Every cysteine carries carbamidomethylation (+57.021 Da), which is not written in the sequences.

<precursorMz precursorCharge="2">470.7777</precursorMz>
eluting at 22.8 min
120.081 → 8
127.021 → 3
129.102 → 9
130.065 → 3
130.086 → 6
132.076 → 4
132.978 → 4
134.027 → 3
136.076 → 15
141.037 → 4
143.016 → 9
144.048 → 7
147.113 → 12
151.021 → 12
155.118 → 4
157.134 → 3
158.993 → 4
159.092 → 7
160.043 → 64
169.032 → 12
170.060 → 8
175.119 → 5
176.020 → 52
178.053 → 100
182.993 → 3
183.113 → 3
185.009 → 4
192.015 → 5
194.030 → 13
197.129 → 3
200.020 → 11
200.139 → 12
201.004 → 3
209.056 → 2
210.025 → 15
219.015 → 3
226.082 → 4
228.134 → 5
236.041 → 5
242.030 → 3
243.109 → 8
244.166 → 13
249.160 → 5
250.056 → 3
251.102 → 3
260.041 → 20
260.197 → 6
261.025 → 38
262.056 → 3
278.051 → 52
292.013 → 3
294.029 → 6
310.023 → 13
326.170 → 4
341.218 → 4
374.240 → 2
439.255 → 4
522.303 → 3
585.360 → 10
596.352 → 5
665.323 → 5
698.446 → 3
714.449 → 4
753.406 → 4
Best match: NQLPVELK [45%]
Observed mass: 939.541 Da
Fragment ions: 147.113 is y1, 260.197 is y2, 585.360 is y5, 698.446 is y6, 243.109 is b2, 129.102 is y1-H2O, 130.086 is y1-NH3, 226.082 is b2-NH3

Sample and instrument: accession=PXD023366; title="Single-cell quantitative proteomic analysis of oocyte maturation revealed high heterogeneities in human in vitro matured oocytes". organism=Homo sapiens. Experimental condition: material: oocyte (single cell); time: metaphase II; treatment: in vitro maturation. Protease used: trypsin. Fragmentation was carried out by HCD, with Q Exactive HF as the instrument.